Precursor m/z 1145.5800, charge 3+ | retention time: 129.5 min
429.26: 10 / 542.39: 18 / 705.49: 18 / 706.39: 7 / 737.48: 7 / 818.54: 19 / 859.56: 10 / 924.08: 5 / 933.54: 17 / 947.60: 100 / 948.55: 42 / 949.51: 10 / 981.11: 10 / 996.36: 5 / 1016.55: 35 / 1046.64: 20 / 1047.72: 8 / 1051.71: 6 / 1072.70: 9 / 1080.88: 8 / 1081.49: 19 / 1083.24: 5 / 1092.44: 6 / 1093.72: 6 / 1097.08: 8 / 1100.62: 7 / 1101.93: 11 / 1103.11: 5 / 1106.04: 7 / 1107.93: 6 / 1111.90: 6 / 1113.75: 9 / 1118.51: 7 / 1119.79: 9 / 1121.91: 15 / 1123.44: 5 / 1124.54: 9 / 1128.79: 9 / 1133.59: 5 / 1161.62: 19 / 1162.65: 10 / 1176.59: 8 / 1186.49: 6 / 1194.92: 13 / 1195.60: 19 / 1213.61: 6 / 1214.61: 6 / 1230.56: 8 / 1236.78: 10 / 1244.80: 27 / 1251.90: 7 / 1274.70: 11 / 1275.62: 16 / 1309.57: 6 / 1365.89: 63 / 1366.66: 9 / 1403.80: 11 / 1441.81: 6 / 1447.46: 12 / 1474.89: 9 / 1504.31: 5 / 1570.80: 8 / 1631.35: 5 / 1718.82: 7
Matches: {"[TMT6plex]-AQLYIDC[Trioxidation]EK[TMT6plex]M[Oxidation]ENAELDVPIQSVFTR": 0.90}
Modified residues: a TMT 6/10/11-plex tag on the N-terminus, trioxidation on C7, a TMT 6/10/11-plex tag on K9 and oxidation on M10
Molecular formula: C143[13C]8H242N34[15N]2O50S2
Intensity explained: 67%
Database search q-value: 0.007
Protein match: Thrombospondin-1 (THBS1, P07996)
Measured neutral mass: 3433.718 Da
Residues whose order the peaks leave open: A1-Q2, M10-N12, P18-I19, Q20-R25
Explained peaks:
b2 429.26
b3 542.39
b4 705.49
b4 isotope 706.39
y6 737.48
b5 818.54
y15++ or b10++ 859.56
b6 933.54
y8 947.60
y8 isotope 948.55
b12++ 981.11
b13++ 1016.55
y9 1046.64
y9 isotope 1047.72
b14++ 1081.49
y17++ 1111.90
b15-H2O++ 1128.79
y10 1161.62
y10 isotope 1162.65
y18++ 1176.59
b16++ 1194.92
b8 1213.61
b17++ 1244.80
y19++ 1251.90
y11 1274.70
y21++ 1365.89
y12 1403.80
y22++ 1447.46
y13 1474.89
b9 1570.80

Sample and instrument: Species sampled: Homo sapiens. Conditions of this sample: fraction: 2. Proteolytic enzyme: trypsin. Measured on Orbitrap Fusion Lumos (CID). Fragments were measured at unit resolution, so match them within 0.5 m/z.